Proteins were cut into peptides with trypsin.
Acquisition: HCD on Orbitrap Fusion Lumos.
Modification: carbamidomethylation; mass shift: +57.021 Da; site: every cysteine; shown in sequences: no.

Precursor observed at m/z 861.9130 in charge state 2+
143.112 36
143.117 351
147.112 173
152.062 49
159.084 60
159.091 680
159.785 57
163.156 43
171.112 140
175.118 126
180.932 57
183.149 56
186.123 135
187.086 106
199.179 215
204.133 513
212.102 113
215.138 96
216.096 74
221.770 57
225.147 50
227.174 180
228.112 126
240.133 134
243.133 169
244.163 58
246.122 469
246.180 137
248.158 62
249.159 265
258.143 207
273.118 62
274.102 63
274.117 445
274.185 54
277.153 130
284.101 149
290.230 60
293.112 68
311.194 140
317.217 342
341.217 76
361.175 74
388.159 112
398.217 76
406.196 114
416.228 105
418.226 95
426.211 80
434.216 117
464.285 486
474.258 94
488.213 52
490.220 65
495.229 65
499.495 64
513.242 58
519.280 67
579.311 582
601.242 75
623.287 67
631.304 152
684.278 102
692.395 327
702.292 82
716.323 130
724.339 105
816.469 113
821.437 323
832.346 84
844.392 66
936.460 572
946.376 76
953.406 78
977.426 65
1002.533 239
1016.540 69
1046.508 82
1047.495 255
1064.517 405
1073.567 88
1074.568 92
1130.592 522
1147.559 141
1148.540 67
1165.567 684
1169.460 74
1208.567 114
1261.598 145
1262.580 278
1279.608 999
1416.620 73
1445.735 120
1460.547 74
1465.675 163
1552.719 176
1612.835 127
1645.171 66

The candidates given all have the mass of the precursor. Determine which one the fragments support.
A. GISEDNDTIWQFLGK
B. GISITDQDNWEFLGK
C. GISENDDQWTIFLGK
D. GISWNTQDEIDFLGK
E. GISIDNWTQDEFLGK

D, namely GISWNTQDEIDFLGK. The number of matched b and y ions is 9 for A, 8 for B, 8 for C, 15 for D and 8 for E.

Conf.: 99%
Fragment ions: 143.117 -> a(2)+; 147.112 -> y(1)+; 159.091 -> imm(W); 171.112 -> b(2)+; 186.123 -> y(2)-H2O+; 204.133 -> y(2)+; 215.138 -> EI-CO internal; 216.096 -> NT internal; 240.133 -> b(3)-H2O+; 243.133 -> EI internal; 246.122 -> SW-CO internal; 258.143 -> b(3)+; 274.117 -> SW internal; 317.217 -> y(3)+; 388.159 -> SWN internal; 426.211 -> b(4)-H2O+; 464.285 -> y(4)+; 579.311 -> y(5)+; 631.304 -> y(11)-H2O++; 692.395 -> y(6)+; 724.339 -> y(12)-H2O++; 821.437 -> y(7)+; 936.460 -> y(8)+; 1046.508 -> y(9)-H2O+; 1047.495 -> y(9)-NH3+; 1064.517 -> y(9)+; 1147.559 -> y(10)-H2O+; 1148.540 -> y(10)-NH3+; 1165.567 -> y(10)+; 1261.598 -> y(11)-H2O+; 1262.580 -> y(11)-NH3+; 1279.608 -> y(11)+; 1465.675 -> y(12)+; 1552.719 -> y(13)+